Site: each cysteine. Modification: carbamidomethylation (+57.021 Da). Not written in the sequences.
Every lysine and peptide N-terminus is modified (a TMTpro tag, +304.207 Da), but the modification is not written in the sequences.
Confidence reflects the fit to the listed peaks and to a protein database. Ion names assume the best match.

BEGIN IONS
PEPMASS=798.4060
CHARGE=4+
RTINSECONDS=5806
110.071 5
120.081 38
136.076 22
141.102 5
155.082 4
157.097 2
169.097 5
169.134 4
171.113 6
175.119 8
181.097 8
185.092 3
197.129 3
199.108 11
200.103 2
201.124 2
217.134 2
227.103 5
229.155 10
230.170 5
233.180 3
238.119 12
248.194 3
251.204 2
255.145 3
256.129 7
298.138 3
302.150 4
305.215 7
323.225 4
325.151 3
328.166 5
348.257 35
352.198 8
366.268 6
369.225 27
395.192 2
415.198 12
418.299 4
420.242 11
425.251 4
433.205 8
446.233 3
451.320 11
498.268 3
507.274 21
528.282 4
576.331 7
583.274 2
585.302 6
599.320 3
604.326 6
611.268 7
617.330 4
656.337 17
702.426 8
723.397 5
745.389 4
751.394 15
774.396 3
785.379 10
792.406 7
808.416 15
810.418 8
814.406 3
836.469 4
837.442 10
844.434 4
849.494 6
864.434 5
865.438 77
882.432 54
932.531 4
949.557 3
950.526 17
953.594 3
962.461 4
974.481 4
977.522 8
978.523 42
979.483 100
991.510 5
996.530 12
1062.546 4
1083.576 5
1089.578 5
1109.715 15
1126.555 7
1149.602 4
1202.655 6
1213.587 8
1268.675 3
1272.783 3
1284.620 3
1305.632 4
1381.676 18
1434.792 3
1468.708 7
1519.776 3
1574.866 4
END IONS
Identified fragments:
175.119 → y1
369.225 → y3
498.268 → y4
585.302 → y5
656.337 → y6
785.379 → y7
882.432 → y8
979.483 → y9
1126.555 → y10
1213.587 → y11
1284.620 → y12
1381.676 → y13
1468.708 → y14
420.242 → b1
507.274 → b2
604.326 → b3
751.394 → b4
808.416 → b5
865.438 → b6
978.523 → b7
255.145 → y2-NH3
352.198 → y3-NH3
433.205 → y8-NH3++
962.461 → y9-NH3
576.331 → a3
723.397 → a4
837.442 → a6
950.526 → a7
141.102 → internal PA-CO
157.097 → internal SP-CO
169.097 → internal PA
171.113 → internal GL
181.097 → internal PT-H2O
185.092 → internal SP
199.108 → internal PT
200.103 → internal AQ
201.124 → internal SL
227.103 → internal PE
238.119 → internal SPA-H2O
256.129 → internal SPA
298.138 → internal PEA
302.150 → internal PFG
395.192 → internal PPEA
611.268 → internal PPEASE
617.330 → internal PTFSLA
120.081 → immonium F
305.215 → whole tag
Best hit: DSPFGGLPTFSLAQSPASFPPEASEPPR 0.99
Chemical formula: C139[13C]7H217N33[15N]2O45 | Precursor error: +0.2 ppm | Protein's organism: Rattus norvegicus | Neutral mass: 3189.595 Da

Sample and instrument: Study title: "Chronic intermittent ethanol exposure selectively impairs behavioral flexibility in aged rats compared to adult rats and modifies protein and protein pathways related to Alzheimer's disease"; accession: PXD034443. The sample material stems from Rattus norvegicus. Experimental condition: material: hippocampus; time: aged (70 weeks old at start); tmt mix: ethanol gavage and water gavage rats; fraction: 6. enzyme=trypsin. Mass spectrometer used: Q Exactive HF.